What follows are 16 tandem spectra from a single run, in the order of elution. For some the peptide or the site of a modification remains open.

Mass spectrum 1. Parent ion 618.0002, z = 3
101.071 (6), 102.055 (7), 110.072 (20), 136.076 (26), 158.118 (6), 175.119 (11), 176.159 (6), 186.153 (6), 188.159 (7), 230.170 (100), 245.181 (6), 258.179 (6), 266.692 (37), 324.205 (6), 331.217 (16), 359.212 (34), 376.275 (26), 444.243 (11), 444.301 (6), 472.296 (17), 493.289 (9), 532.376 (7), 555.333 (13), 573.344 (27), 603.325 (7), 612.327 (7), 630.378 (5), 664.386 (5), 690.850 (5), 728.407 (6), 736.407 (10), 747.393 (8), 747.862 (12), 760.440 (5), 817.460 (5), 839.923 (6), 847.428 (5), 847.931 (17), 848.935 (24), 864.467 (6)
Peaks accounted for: 101.071 [imm Q], 102.055 [imm E], 136.076 [imm Y], 230.170 [intact tag], 258.179 [y2-NH3++], 266.692 [y2++], 324.205 [y3++], 331.217 [a1], 359.212 [b1], 376.275 [y1], 444.243 [y5++], 444.301 [a2], 472.296 [b2], 532.376 [y2], 555.333 [b3-H2O], 573.344 [b3], 612.327 [prec-NH3+++], 630.378 [y3-NH3], 690.850 [y9++], 736.407 [b4], 747.393 [y10++], 864.467 [b5]
Matches:
#1 (+229.16)-ELTYQTE(-18.01)EDRK(+229.16), 40%
#2 (+229.16)-ELTYQTEE(-18.01)DRK(+229.16), 35%
#3 (+229.16)-ELTYQTEED(-18.01)RK(+229.16), 5%

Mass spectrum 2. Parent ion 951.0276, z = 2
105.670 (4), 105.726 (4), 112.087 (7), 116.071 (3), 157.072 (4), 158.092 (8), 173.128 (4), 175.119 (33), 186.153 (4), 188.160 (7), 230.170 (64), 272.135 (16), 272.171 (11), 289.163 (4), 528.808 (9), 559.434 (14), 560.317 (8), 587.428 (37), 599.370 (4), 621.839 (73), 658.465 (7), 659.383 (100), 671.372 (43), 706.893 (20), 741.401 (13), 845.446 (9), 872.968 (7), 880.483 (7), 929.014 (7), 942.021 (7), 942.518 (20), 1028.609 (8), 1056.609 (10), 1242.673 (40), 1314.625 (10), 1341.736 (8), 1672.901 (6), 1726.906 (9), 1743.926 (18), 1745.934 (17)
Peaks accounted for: 112.087 [imm R-NH3], 158.092 [y1-NH3], 175.119 [y1], 230.170 [intact tag], 272.135 [y2-NH3], 289.163 [y2], 559.434 [a1], 560.317 [y5], 587.428 [b1], 621.839 [b8++], 658.465 [b2], 659.383 [y6], 671.372 [b9++], 706.893 [b10++], 741.401 [b11-H2O++], 845.446 [y8], 942.021 [prec-H2O++], 942.518 [prec-NH3++], 1028.609 [a6], 1056.609 [b6], 1242.673 [b8], 1314.625 [y13], 1341.736 [b9]
Matches:
#1 (+229.16)-K(+229.16)ATD(-18.01)AEADVASLNR, 70%
#2 (+229.16)-K(+229.16)ATDAE(-18.01)ADVASLNR, 10%
#3 (+229.16)-K(+229.16)AT(-18.01)DAEADVASLNR, 5%

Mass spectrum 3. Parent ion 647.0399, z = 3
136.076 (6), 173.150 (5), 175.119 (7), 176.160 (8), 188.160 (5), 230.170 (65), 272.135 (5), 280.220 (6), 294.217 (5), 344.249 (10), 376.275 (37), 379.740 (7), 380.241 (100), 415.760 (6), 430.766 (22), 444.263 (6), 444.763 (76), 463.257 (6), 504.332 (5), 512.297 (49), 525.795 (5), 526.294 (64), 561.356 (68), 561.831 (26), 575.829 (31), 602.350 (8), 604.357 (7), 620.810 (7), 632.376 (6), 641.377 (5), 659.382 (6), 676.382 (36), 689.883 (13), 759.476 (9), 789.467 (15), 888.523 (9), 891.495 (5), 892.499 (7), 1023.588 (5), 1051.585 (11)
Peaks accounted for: 136.076 [imm Y], 230.170 [intact tag], 294.217 [b1++], 376.275 [y1], 380.241 [b3++], 444.763 [b4++], 504.332 [y2], 526.294 [b5++], 561.356 [y3], 575.829 [b6++], 632.376 [b7++], 676.382 [y4], 689.883 [b8++], 759.476 [b3], 789.467 [y5], 888.523 [b4], 1023.588 [a5], 1051.585 [b5]
Matches:
#1 (+229.16)-K(+229.16)GDEYVIN(+0.98)GQK(+229.16), 99%
Modified residues: a TMT 6/10/11-plex tag on the N-terminus, a TMT 6/10/11-plex tag on K1, deamidation on N8 and a TMT 6/10/11-plex tag on K11
Cleavages seen: 9 of 10
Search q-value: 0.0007
Protein match: Medium-chain specific acyl-CoA dehydrogenase, mitochondrial (Acadm, P45952)
Residues whose order the peaks leave open: G2-D3

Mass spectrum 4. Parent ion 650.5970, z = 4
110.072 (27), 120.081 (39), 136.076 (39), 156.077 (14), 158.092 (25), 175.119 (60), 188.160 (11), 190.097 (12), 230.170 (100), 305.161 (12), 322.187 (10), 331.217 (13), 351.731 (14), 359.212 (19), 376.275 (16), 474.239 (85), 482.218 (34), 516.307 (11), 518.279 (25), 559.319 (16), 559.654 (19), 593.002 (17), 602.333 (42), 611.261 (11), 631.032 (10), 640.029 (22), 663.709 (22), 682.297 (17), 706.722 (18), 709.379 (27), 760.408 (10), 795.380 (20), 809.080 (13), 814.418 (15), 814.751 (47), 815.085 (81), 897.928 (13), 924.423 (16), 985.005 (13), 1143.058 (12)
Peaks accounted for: 120.081 [imm F], 158.092 [y1-NH3], 175.119 [y1], 230.170 [intact tag], 305.161 [y2-NH3], 322.187 [y2], 331.217 [a1], 359.212 [b1], 474.239 [b2], 482.218 [y3], 516.307 [b8+++], 559.319 [b9+++], 559.654 [b9+++ 13C], 602.333 [b10+++], 611.261 [y4], 640.029 [b11+++], 663.709 [b12+++], 682.297 [y5], 706.722 [b13+++], 709.379 [y14+++], 795.380 [y6], 924.423 [y7]
Matches:
#1 (+229.16)-EDAK(+229.16)GK(+229.16)SE(+14.02)EELAEC(+57.02)FR, 40%
#2 (+229.16)-EDAK(+229.16)GK(+229.16)SEE(+14.02)ELAEC(+57.02)FR, 40%
Protein match: Troponin C, skeletal muscle (Tnnc2, P20801)

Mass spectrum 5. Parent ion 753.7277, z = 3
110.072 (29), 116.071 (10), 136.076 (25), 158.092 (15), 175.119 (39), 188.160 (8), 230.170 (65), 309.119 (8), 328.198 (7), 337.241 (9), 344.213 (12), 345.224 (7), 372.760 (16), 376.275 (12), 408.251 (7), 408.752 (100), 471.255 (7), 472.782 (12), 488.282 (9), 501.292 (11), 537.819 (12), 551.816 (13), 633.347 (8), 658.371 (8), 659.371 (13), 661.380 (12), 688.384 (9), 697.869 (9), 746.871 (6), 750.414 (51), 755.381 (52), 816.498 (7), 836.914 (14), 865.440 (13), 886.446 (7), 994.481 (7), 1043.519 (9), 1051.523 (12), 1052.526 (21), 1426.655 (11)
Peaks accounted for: 136.076 [imm Y], 158.092 [y1-NH3], 175.119 [y1], 230.170 [intact tag], 328.198 [y3-NH3], 344.213 [b1], 345.224 [y3], 408.752 [b3++], 471.255 [y4-NH3], 472.782 [b4++], 488.282 [y4], 501.292 [b5++], 551.816 [b6++], 633.347 [b7++], 658.371 [internal K(+229.16)DQG], 697.869 [b8++], 746.871 [b9-NH3++], 750.414 [y6], 755.381 [b9++], 816.498 [b3], 836.914 [b10++], 865.440 [y7], 886.446 [b11++], 994.481 [y8], 1426.655 [y12-NH3]
Matches:
#1 (+229.16)-NK(+229.16)DQGTYEDYVE(+14.02)GLR, 90%
Modified residues: a TMT 6/10/11-plex tag on the N-terminus, a TMT 6/10/11-plex tag on K2 and methylation on E12
Cleavages seen: 12 of 14
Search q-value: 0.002
Protein match: Myosin light polypeptide 6 (Myl6, Q60605)
Residues whose order the peaks leave open: K2-D3, G13-L14

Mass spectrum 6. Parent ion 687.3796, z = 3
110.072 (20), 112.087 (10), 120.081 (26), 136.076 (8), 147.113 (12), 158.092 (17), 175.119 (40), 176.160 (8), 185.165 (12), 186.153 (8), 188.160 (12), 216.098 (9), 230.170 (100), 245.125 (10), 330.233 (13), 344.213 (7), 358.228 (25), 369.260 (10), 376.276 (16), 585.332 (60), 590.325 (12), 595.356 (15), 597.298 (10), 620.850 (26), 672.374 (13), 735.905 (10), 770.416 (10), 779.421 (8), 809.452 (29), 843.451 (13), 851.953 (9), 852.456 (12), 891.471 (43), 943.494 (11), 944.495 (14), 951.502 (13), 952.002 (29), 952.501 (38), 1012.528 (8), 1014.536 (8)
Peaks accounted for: 112.087 [imm R-NH3], 158.092 [y1-NH3], 175.119 [y1], 216.098 [internal SQ], 230.170 [intact tag], 245.125 [y2-NH3], 330.233 [a1], 358.228 [b1], 585.332 [b6++], 590.325 [y5], 620.850 [b7++], 672.374 [y6-NH3], 735.905 [b9++], 770.416 [b10-H2O++], 779.421 [b10++], 843.451 [b11++], 851.953 [y13++], 852.456 [y13++ 13C], 891.471 [y8]
Matches:
#1 (+229.16)-QLD(-18.01)EK(+229.16)DAMVSQLSR, 40%
#2 (+229.16)-QLDEK(+229.16)D(-18.01)AMVSQLSR, 40%
#3 (+229.16)-QLDE(-18.01)K(+229.16)DAMVSQLSR, 5%
Protein match: Myosin-4 (Myh4, Q5SX39)

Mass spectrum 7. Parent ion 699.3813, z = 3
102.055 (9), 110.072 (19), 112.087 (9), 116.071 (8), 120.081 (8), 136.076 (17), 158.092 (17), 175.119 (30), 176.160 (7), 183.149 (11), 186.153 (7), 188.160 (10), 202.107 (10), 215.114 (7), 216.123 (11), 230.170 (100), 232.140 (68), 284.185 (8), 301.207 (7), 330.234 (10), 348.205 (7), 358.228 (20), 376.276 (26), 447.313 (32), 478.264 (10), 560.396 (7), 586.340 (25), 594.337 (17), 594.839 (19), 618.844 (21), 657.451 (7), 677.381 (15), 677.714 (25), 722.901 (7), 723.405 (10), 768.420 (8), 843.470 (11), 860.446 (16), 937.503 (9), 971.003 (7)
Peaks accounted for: 102.055 [imm E], 112.087 [imm R-NH3], 158.092 [y1-NH3], 175.119 [y1], 215.114 [y2-NH3], 230.170 [intact tag], 232.140 [y2], 301.207 [b1], 618.844 [b6++], 723.405 [y11++], 768.420 [b9++], 860.446 [y8]
Matches:
#1 (+229.16)-AC(+57.02)W(+3.99)LK(+229.16)DGIELTDGR, 40%

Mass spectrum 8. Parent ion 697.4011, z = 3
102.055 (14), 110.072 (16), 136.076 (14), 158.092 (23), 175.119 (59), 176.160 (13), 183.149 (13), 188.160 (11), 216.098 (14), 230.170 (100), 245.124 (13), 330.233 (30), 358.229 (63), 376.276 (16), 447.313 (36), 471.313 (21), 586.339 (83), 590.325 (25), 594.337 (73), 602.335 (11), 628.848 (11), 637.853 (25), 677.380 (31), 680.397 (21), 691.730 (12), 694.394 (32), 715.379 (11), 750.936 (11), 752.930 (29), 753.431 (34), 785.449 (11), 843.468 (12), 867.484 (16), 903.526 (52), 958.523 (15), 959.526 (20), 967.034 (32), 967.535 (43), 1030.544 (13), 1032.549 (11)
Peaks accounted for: no ion series assigned
Matches: none found

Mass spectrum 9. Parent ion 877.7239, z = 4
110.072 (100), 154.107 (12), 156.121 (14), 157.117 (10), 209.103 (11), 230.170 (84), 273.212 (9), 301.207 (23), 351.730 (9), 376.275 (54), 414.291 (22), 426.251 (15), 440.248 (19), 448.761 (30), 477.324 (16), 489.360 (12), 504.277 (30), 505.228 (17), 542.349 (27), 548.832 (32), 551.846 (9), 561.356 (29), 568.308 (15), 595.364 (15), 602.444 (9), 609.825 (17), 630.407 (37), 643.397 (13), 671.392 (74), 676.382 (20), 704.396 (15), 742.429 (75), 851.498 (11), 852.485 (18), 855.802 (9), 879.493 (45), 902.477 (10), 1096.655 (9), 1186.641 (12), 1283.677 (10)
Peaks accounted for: 110.072 [imm H], 209.103 [internal AH], 230.170 [intact tag], 273.212 [a1], 301.207 [b1], 376.275 [y1], 414.291 [b2], 440.248 [b6++], 477.324 [y2], 504.277 [b7++], 542.349 [b3], 568.308 [b8++], 609.825 [b9++], 643.397 [a4], 671.392 [b4], 742.429 [b5], 851.498 [a6], 879.493 [b6]
Matches:
#1 (+229.16)-ALQEAHQQT(-18.01)LDDLQAEEDK(+229.16)VNTLTK(+229.16), 15%
#2 (+229.16)-ALQEAHQQTLDD(-18.01)LQAEEDK(+229.16)VNTLTK(+229.16), 5%
#3 (+229.16)-ALQEAHQQTLD(-18.01)DLQAEEDK(+229.16)VNTLTK(+229.16), 5%
#4 (+229.16)-ALQEAHQQTLDDLQAEED(-18.01)K(+229.16)VNTLTK(+229.16), 5%

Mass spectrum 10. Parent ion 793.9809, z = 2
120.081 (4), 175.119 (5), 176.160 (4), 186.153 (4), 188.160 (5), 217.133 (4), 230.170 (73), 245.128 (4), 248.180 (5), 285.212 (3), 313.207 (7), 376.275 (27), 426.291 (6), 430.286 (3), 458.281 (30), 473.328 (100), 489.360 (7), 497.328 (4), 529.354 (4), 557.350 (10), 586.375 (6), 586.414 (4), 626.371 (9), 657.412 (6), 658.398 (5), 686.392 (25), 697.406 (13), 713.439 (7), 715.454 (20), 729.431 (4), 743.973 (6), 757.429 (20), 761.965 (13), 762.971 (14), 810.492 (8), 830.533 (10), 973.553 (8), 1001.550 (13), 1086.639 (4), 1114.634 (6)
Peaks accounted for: 120.081 [imm F], 217.133 [internal PF-CO], 230.170 [intact tag], 245.128 [internal PF], 376.275 [y1], 430.286 [a1], 458.281 [b1], 473.328 [y2], 529.354 [a2], 557.350 [b2], 586.414 [y3], 658.398 [a3], 686.392 [b3], 729.431 [a4], 757.429 [b4], 830.533 [y5], 973.553 [a6], 1001.550 [b6], 1086.639 [a7], 1114.634 [b7]
Matches:
#1 (+229.16)-K(+100.02)VEAPFIPK(+229.16), 90%
Modified residues: a TMT 6/10/11-plex tag on the N-terminus, succinylation on K1 and a TMT 6/10/11-plex tag on K9
Cleavages seen: 7 of 8
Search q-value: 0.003
Residues whose order the peaks leave open: P5-F6

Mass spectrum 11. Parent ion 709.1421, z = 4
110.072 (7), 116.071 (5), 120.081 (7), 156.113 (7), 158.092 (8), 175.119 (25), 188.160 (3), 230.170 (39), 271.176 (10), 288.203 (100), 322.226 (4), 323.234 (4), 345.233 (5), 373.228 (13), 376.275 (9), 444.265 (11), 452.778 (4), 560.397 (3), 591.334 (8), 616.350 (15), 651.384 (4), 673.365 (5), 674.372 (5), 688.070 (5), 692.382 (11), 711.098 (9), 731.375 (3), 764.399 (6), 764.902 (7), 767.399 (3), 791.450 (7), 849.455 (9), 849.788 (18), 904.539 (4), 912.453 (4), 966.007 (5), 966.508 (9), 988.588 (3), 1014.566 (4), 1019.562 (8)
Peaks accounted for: 120.081 [imm F], 158.092 [y1-NH3], 175.119 [y1], 230.170 [intact tag], 271.176 [y2-NH3], 288.203 [y2], 345.233 [a1], 373.228 [b1], 444.265 [b2], 591.334 [b3], 616.350 [internal DK(+229.16)E(+14.02)], 651.384 [y9++], 674.372 [b4-H2O], 692.382 [b4], 731.375 [internal DK(+229.16)E(+14.02)D], 791.450 [b5], 849.455 [b18+++], 849.788 [b18+++ 13C], 904.539 [b6], 966.007 [b15++], 966.508 [b15++ 13C], 1019.562 [b7]
Matches:
#1 (+229.16)-E(+14.02)AFTVIDQNRDGIIDK(+229.16)E(+14.02)DLR, 70%
#2 (+229.16)-E(+14.02)AFTVIDQNRDGIIDK(+229.16)ED(+14.02)LR, 15%

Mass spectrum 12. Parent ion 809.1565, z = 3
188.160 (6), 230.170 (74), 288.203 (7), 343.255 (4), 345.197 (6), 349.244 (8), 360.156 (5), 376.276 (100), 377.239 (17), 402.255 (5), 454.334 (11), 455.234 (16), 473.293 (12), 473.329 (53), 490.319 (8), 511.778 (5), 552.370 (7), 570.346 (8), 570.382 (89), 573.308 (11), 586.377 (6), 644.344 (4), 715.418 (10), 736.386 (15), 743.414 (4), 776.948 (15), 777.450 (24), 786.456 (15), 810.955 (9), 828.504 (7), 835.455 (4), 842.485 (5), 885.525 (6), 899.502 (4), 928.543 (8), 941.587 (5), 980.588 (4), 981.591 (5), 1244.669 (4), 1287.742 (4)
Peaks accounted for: 230.170 [intact tag], 376.276 [y1], 402.255 [b2], 473.293 [b3], 473.329 [y2], 552.370 [y3-H2O], 570.382 [y3], 586.377 [b4], 715.418 [b5], 828.504 [b6], 928.543 [b13++], 941.587 [b7]
Matches:
#1 (+229.16)-TAAIEIITLDK(+229.16)P(+15.99)DPPK(+229.16), 70%

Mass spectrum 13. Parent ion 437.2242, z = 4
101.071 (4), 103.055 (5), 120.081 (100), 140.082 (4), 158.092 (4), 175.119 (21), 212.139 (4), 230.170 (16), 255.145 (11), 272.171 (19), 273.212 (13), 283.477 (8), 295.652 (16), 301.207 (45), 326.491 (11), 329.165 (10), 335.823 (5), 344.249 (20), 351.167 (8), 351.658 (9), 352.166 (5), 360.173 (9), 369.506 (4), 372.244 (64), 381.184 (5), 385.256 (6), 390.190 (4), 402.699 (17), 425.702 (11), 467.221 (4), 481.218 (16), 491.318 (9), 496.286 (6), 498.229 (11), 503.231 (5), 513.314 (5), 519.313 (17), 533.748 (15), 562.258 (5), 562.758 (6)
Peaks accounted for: 101.071 [imm Q], 120.081 [imm F], 158.092 [y1-NH3], 175.119 [y1], 230.170 [intact tag], 255.145 [y2-NH3], 272.171 [y2], 273.212 [a1], 301.207 [b1], 344.249 [a2], 372.244 [b2], 381.184 [y6-H2O++], 385.256 [y3], 390.190 [y6++], 491.318 [a3], 496.286 [y4-NH3], 513.314 [y4], 519.313 [b3]
Matches:
#1 (+229.16)-AAFTAFEEVQLPR + a calcium ion in place of two protons (+37.947 Da) (site open), 90%
Protein match: Coiled-coil domain-containing protein 124 (Ccdc124, Q9D8X2)

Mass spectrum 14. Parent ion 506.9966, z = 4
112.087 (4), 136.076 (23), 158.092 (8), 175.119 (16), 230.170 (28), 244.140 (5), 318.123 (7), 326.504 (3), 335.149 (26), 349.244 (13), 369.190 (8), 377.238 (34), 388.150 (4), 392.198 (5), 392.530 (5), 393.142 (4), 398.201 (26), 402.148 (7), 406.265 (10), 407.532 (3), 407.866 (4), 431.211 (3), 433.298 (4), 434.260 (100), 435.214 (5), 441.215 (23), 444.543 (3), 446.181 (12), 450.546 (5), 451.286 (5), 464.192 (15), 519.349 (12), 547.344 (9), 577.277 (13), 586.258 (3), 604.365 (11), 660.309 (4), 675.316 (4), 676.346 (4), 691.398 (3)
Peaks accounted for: 112.087 [imm R-NH3], 136.076 [imm Y], 158.092 [y1-NH3], 175.119 [y1], 230.170 [intact tag], 318.123 [y2-NH3], 335.149 [y2], 349.244 [a1], 377.238 [b1], 406.265 [a2], 434.260 [b2], 446.181 [y3-H2O], 464.192 [y3], 519.349 [a3], 547.344 [b3], 577.277 [y4], 586.258 [y9++], 604.365 [b4], 676.346 [y5], 691.398 [b5]
Matches:
#1 (+229.16)-FGIGSYLQSEVIEC(+57.02)R with a calcium ion in place of two protons (+37.947 Da); the site is not settled, 90%
Protein match: Titin (Ttn, A2ASS6)

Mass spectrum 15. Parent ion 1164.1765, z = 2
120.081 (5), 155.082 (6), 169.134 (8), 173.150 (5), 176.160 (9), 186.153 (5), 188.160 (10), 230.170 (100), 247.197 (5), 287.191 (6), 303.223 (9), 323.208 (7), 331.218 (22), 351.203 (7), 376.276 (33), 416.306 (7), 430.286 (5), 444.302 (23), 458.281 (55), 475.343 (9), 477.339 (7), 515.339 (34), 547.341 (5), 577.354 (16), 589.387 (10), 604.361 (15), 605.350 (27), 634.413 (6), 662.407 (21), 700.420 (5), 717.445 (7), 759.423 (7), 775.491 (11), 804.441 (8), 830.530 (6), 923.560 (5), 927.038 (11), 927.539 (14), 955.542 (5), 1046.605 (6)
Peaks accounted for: 120.081 [imm F], 230.170 [intact tag], 351.203 [internal PGPV], 376.276 [y1], 430.286 [a1], 458.281 [b1], 475.343 [y2], 577.354 [a2], 589.387 [y3], 605.350 [b2], 700.420 [y4-NH3], 717.445 [y4], 759.423 [b4], 830.530 [y5], 955.542 [b6], 1046.605 [y7]
Matches:
#1 (+229.16)-K(+100.02)FPGPVVNLSEIQNVK(+229.16), 90%
Modified residues: a TMT 6/10/11-plex tag on the N-terminus, succinylation on K1 and a TMT 6/10/11-plex tag on K16
Cleavages seen: 10 of 15
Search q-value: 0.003
Protein match: Small muscular protein (Smpx, Q9DC77)
Residues whose order the peaks leave open: P3-G4, P5-V6, V7-L9, S10-E11

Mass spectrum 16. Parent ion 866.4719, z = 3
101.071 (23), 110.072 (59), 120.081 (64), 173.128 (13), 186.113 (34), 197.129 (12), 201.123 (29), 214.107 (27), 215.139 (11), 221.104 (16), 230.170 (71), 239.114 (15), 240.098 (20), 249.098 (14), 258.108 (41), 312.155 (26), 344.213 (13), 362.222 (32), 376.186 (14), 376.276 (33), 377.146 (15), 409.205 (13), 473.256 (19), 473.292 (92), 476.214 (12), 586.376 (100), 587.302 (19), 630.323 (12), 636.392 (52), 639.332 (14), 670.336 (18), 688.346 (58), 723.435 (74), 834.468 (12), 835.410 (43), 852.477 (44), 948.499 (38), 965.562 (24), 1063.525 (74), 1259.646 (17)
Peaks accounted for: 101.071 [imm Q], 110.072 [imm H], 120.081 [imm F], 173.128 [internal TV-CO], 197.129 [internal LT-H2O], 201.123 [internal TV], 215.139 [internal LT], 230.170 [intact tag], 344.213 [b1], 362.222 [y4++], 376.186 [internal FLD], 376.276 [y1], 473.256 [b2], 473.292 [y2], 586.376 [y3], 587.302 [b3], 670.336 [b4-H2O], 688.346 [b4], 723.435 [y4], 834.468 [y5-H2O], 835.410 [b5], 852.477 [y5], 948.499 [b6], 965.562 [y6], 1063.525 [b7], 1259.646 [b9-H2O]
Matches:
#1 (+229.16)-NENTFLDLTVQQIEHLN(-17.03)K(+229.16), 75%

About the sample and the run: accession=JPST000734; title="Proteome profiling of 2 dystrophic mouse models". Sample species: Mus musculus. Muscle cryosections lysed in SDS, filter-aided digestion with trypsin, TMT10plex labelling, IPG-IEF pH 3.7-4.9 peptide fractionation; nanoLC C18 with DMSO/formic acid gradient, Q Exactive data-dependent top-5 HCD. Sample conditions: strain: C57BL/6 background; material: tibialis anterior muscle; health: mixed: healthy and Duchenne muscular dystrophy models; multiplexed genotypes: wild type, mdx, mdx52 (3 mice each); fraction: IEF fraction 52. Peptides were produced with trypsin as the protease. Run on Q Exactive, fragmented with HCD.